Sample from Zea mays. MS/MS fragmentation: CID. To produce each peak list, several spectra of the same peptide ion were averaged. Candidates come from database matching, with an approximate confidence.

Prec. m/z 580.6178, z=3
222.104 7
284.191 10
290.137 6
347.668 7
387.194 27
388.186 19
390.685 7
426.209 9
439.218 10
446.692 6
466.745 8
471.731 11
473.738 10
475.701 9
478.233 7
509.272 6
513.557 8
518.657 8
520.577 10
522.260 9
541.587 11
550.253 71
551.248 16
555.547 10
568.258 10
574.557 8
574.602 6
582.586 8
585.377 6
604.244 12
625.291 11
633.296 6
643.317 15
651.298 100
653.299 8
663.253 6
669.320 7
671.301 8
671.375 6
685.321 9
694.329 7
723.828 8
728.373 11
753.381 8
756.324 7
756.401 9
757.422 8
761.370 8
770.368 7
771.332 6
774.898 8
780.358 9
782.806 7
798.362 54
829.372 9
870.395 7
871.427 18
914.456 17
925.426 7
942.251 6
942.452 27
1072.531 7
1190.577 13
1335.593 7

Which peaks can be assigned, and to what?
290.137 (y2); 387.194 (y3); 550.253 (y4); 651.298 (y5); 798.362 (y6); 643.317 (b6); 756.401 (b7); 871.427 (b8); 942.452 (b9); 471.731 (b9^2+); 1190.577 (b11); 633.296 (y5-H2O); 780.358 (y6-H2O); 390.685 (y6-H2O^2+); 426.209 (y7-H2O^2+); 478.233 (b5-H2O); 625.291 (b6-H2O); 925.426 (b9-NH3); 1072.531 (b10-NH3); 1335.593 (b12-H2O); 914.456 (a9); 574.602 (parent-H2O^3+); 439.218 (internal-SLHT); 551.248 (y4 13C)

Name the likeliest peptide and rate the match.
GSLHTFLN(+0.98)AFTYPDR (firm, 99%)

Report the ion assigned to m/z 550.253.
The identity of the m/z 550.253 peak is y4: the last 4 residues (YPDR), charge 1+.

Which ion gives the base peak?
The peak at m/z 651.298 belongs to y5, i.e. the last 5 residues (TYPDR), charge 1+.

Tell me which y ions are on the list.
y2, y3, y4, y5 and y6.